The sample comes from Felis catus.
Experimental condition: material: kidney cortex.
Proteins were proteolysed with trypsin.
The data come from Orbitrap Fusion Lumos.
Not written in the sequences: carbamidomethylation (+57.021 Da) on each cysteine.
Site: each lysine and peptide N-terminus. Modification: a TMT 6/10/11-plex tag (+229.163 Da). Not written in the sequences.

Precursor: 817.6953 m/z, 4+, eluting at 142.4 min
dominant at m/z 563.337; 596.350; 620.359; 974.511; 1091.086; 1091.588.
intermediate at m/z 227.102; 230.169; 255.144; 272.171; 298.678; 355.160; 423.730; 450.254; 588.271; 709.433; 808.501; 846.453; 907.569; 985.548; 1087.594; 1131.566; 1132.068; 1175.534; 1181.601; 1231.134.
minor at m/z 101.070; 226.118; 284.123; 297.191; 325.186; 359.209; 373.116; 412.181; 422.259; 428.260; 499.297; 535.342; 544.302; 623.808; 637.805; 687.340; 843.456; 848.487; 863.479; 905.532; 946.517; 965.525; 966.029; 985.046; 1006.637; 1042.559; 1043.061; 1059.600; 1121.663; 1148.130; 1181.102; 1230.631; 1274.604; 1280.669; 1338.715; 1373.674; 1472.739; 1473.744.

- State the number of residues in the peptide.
  The peptide has 26 residues.

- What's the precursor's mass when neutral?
  3266.752 Da, obtained as 4 × (m/z − 1.00728).

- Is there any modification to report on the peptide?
  No reportable modification.

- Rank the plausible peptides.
  GYLGPEQLPDCLKGCDVVVIPAGVPR, probability 0.99

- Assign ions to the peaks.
  Q immonium (101.070), internal PAG (226.118), internal PE (227.102), whole tag (230.169), y2-NH3 (255.144), y2 (272.171), internal GPE (284.123), y6(2+) (298.678), internal PAGV (325.186), internal PEQ (355.160), internal PDC (373.116), internal GPEQ (412.181), a2 (422.259), y4 (428.260), b2 (450.254), y5 (499.297), a3 (535.342), b3 (563.337), y6 (596.350), b4 (620.359), y7 (709.433), y8 (808.501), internal PDCLK (843.456), b6 (846.453), y14(2+) (848.487), y9 (907.569), a7 (946.517), b13(2+) (965.525), b13(2+)+i (966.029), b7 (974.511), y16(2+) (985.046), y16(2+)+i (985.548), y10 (1006.637), y17(2+) (1042.559), y17(2+)+i (1043.061), a8 (1059.600), b8 (1087.594), y18(2+) (1091.086), y18(2+)+i (1091.588), y11 (1121.663), b16(2+) (1131.566), b16(2+)+i (1132.068), b17(2+) (1181.102), b17(2+)+i (1181.601), b18(2+) (1230.631), b18(2+)+i (1231.134), y13 (1338.715)

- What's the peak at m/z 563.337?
  The peak at m/z 563.337 is the ion b3, which here means the first 3 residues (GYL), charge 1+.